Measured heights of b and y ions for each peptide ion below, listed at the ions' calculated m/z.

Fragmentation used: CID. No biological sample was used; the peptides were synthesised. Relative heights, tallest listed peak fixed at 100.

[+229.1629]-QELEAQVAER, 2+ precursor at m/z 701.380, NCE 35
pic 1227.642 / 62 b9
pic 1098.599 / 30 b8
pic 1044.532 / 61 y9
pic 1027.562 / 53 b7
pic 928.494 / 57 b6
pic 915.489 / 74 y8
pic 802.405 / 31 y7
pic 800.435 / 21 b5
pic 729.398 / 100 b4
pic 673.363 / 91 y6
pic 602.326 / 10 y5
pic 600.355 / 34 b3
pic 487.271 / 75 b2
pic 474.267 / 10 y4
pic 401.706 / 3 y7++
pic 375.199 / 5 y3
pic 358.229 / 40 b1
pic 304.162 / 3 y2

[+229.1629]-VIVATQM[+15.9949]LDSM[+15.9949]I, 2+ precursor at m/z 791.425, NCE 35
pic 1303.713 / 31 b10
pic 1253.612 / 8 y11
pic 1216.681 / 57 b9
pic 1140.527 / 22 y10
pic 1101.654 / 61 b8
pic 1041.459 / 53 y9
pic 988.570 / 47 b7
pic 970.422 / 41 y8
pic 869.374 / 20 y7
pic 841.534 / 49 b6
pic 741.316 / 45 y6
pic 713.476 / 43 b5
pic 612.428 / 69 b4
pic 594.280 / 14 y5
pic 541.391 / 100 b3
pic 481.196 / 12 y4
pic 442.323 / 43 b2
pic 366.169 / 16 y3
pic 329.239 / 16 b1
pic 279.137 / 8 y2

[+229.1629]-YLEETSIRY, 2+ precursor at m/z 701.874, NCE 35
pic 1065.567 / 11 b7
pic 1010.515 / 42 y8
pic 952.482 / 26 b6
pic 897.431 / 21 y7
pic 865.450 / 19 b5
pic 768.389 / 43 y6
pic 764.403 / 61 b4
pic 639.346 / 58 y5
pic 635.360 / 56 b3
pic 611.337 / 100 b8++
pic 538.298 / 8 y4
pic 506.318 / 21 b2
pic 505.761 / 1 y8++
pic 451.266 / 6 y3
pic 393.234 / 31 b1
pic 338.182 / 2 y2

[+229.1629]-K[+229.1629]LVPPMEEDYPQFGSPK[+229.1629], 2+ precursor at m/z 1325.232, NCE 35
pic 1949.952 / 5 y15
pic 1886.013 / 5 b12
pic 1850.883 / 89 y14
pic 1753.830 / 4 y13
pic 1660.902 / 19 b10
pic 1656.778 / 4 y12
pic 1525.737 / 2 y11
pic 1497.839 / 57 b9
pic 1396.695 / 6 y10
pic 1382.812 / 5 b8
pic 1267.652 / 7 y9
pic 1253.769 / 8 b7
pic 1152.625 / 65 y8
pic 1124.727 / 3 b6
pic 1045.555 / 1 b14++
pic 989.562 / 38 y7
pic 943.510 / 2 b12++
pic 925.945 / 3 y14++
pic 896.633 / 1 b4
pic 892.509 / 2 y6
pic 830.955 / 2 b10++
pic 799.581 / 100 b3
pic 764.450 / 8 y5
pic 749.423 / 2 b9++
pic 700.512 / 44 b2
pic 617.382 / 8 y4
pic 587.428 / 35 b1
pic 560.361 / 4 y3
pic 473.328 / 20 y2

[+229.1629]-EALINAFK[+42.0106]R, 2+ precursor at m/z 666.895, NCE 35
pic 1158.672 / 13 b8
pic 988.567 / 26 b7
pic 974.578 / 36 y8
pic 903.541 / 25 y7
pic 841.498 / 45 b6
pic 790.457 / 45 y6
pic 770.461 / 38 b5
pic 677.373 / 36 y5
pic 656.418 / 39 b4
pic 563.330 / 18 y4
pic 543.334 / 100 b3
pic 492.293 / 10 y3
pic 430.250 / 72 b2
pic 359.213 / 77 b1
pic 345.224 / 7 y2

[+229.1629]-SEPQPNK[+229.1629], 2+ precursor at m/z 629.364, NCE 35
pic 941.525 / 5 y6
pic 882.452 / 7 b6
pic 812.483 / 100 y5
pic 768.409 / 2 b5
pic 671.356 / 27 b4
pic 587.371 / 53 y3
pic 543.298 / 2 b3
pic 490.319 / 3 y2
pic 471.266 / 1 y6++
pic 446.245 / 75 b2
pic 376.276 / 17 y1
pic 317.202 / 10 b1

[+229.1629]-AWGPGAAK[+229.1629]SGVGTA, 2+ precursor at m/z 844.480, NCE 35
pic 1440.836 / 3 b11
pic 1387.753 / 32 y13
pic 1341.768 / 1 b10
pic 1284.746 / 2 b9
pic 1201.674 / 59 y12
pic 1197.714 / 8 b8
pic 1144.652 / 53 y11
pic 1047.600 / 7 y10
pic 990.578 / 9 y9
pic 919.541 / 26 y8
pic 848.504 / 4 y7
pic 799.956 / 99 b13++
pic 769.419 / 29 b6
pic 749.433 / 48 b12++
pic 720.922 / 100 b11++
pic 698.382 / 13 b5
pic 694.380 / 18 y13++
pic 671.388 / 63 b10++
pic 642.877 / 35 b9++
pic 641.361 / 6 b4
pic 601.341 / 9 y12++
pic 599.361 / 40 b8++
pic 572.830 / 9 y11++
pic 544.308 / 37 b3
pic 495.793 / 1 y9++
pic 491.246 / 2 y6
pic 487.287 / 36 b2
pic 460.274 / 3 y8++
pic 301.207 / 27 b1